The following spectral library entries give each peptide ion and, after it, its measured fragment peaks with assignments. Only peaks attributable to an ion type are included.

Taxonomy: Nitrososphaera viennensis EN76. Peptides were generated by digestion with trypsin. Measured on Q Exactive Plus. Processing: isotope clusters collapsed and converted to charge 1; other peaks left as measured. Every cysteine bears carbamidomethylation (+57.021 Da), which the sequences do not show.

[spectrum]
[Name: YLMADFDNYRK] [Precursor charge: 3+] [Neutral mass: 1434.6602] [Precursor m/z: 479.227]
	104.0533 : 19 <Imm-M>
	120.0811 : 19 <Imm-F>
	129.1023 : 17 <y1-H2O>
	130.0865 : 2 <y1-NH3>
	136.0757 : 100 <Imm-Y>
	147.1127 : 5 <y1>
	175.0898 : 16 <internal MA-CO>
	187.0722 : 2 <internal AD>
	203.0842 : 7 <internal MA>
	249.1592 : 40 <a2>
	277.1540 : 10 <b2>
	318.1106 : 7 <internal MAD>
	421.7120 : 2 <y6++>
	466.2775 : 2 <y3>
	514.7407 : 3 <y8++>
	580.3148 : 9 <y4>
	695.3501 : 10 <y5>
	842.4100 : 9 <y6>
	957.4449 : 14 <y7>
	1028.4761 : 14 <y8>
Confidence: confident, 99%

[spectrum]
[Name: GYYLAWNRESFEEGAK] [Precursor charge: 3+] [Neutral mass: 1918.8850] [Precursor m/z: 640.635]
	136.0757 : 100 <Imm-Y>
	147.1126 : 9 <y1>
	159.0914 : 2 <Imm-W>
	193.0974 : 46 <a2>
	218.1508 : 2 <y2>
	221.0921 : 7 <b2>
	249.1588 : 10 <internal YL-CO>
	275.1717 : 15 <y3>
	277.1542 : 3 <internal YL>
	384.1570 : 4 <b3>
	404.2160 : 2 <y4>
	768.8749 : 13 <y13++>
	1352.6259 : 11 <y11>
	1423.6622 : 36 <y12>
	1699.8112 : 19 <y14>
Confidence: confident, 99%